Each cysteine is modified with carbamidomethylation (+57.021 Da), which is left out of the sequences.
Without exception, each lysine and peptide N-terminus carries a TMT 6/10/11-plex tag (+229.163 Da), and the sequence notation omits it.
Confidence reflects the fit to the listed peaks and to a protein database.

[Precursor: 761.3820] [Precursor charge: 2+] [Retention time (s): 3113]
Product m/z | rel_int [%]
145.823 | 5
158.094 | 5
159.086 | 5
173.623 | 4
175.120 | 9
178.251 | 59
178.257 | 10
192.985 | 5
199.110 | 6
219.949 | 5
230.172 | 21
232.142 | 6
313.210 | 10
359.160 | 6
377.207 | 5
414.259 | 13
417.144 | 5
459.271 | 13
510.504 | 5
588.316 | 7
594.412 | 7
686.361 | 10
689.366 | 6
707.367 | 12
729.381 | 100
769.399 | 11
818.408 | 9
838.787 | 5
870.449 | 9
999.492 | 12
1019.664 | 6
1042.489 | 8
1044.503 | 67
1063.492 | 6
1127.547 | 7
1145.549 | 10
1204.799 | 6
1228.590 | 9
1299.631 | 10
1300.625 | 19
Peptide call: M(+15.99)TPEETEQVGR
Est. probability: 99%
Next best: none close
Chemical formula: C59[13C]4H105N16[15N]O24S
Calculated mass: 1520.7344 Da
Precursor error: +9.9 ppm
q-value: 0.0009
Protein: Acetaldehyde dehydrogenase (Acetylating) (Dhaf_4892, B8G0F0)
Protein positions: 279-289
Peptide ends: one end was not made by the enzyme
Identified fragments:
729.381: parent-CH4SO++
1044.503: y9
230.172: tag ion
459.271: y4
414.259: b2-CH4SO
999.492: b7-CH4SO
769.399: b5-CH4SO
1145.549: y10
175.120: y1
870.449: b6-CH4SO
818.408: y7
1127.547: y10-H2O
588.316: y5
689.366: y6
359.160: internal-TEQ
1063.492: b7
232.142: y2
158.094: y1-NH3
377.207: b1

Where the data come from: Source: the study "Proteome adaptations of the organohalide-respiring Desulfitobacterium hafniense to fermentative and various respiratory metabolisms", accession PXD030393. The specimen is from Desulfitobacterium hafniense DCB-2. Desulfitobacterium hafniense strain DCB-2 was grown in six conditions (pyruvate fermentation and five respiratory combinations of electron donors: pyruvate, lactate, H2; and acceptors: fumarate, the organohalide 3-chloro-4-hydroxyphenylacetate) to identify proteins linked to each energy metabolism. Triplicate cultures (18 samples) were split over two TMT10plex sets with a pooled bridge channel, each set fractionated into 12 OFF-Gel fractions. Sample details: strain: DCB-2; material: cells; extract: OFF-Gel peptide fraction; fraction: 01. The protein sample was treated with trypsin for digestion. Fragment spectra were generated by HCD and measured on Orbitrap Fusion Lumos.